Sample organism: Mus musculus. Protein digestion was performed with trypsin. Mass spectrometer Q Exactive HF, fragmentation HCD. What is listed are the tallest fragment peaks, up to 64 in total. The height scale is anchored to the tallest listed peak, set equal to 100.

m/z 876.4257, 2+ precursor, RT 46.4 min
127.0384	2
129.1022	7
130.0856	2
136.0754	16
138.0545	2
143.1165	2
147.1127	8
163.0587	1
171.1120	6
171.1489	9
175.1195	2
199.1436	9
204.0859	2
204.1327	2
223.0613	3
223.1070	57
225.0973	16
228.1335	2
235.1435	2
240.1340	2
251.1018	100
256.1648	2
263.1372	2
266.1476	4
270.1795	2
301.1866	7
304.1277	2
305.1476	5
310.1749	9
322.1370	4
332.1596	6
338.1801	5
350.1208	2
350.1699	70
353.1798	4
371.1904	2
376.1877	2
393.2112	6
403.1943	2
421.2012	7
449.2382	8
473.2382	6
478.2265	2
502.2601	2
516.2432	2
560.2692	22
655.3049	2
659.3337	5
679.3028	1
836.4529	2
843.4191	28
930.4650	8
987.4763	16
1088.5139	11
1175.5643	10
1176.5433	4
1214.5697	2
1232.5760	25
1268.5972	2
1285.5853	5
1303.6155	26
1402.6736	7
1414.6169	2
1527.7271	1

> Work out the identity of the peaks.
y1 +K 147.1127, y2 +Y 310.1749, y3 +Y 473.2382, y4 +S 560.2692, y5 +V 659.3337, y7 +PS 843.4191, y9 +GS 987.4763, y10 +T 1088.5139, y11 +S 1175.5643, y12 +G 1232.5760, y13 +A 1303.6155, y14 +V 1402.6736, b2 +SY 251.1018, b3 +V 350.1699, b4 +V 449.2382, y1-H2O 129.1022, y1-NH3 130.0856, y12-H2O 1214.5697, b3-H2O 332.1596, b5-H2O 502.2601, a2 223.1070, int(VA-CO) 143.1165, int(VA) 171.1120, int(VV-CO) 171.1489, int(VV) 199.1436, int(VAG) 228.1335, int(YV-CO) 235.1435, int(YV) 263.1372, int(VVA) 270.1795, int(SPSV) 371.1904, Imm-Y 136.0754

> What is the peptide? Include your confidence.
SYVVAGSTGSPSVSYYK
Match confidence: 99%

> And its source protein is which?
Phosphoinositide 3-kinase regulatory subunit 4 (Pik3r4, Q8VD65), residues 1276 to 1292.

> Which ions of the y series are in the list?
y1, y2, y3, y4, y5, y7, y9, y10, y11, y12, y13 and y14.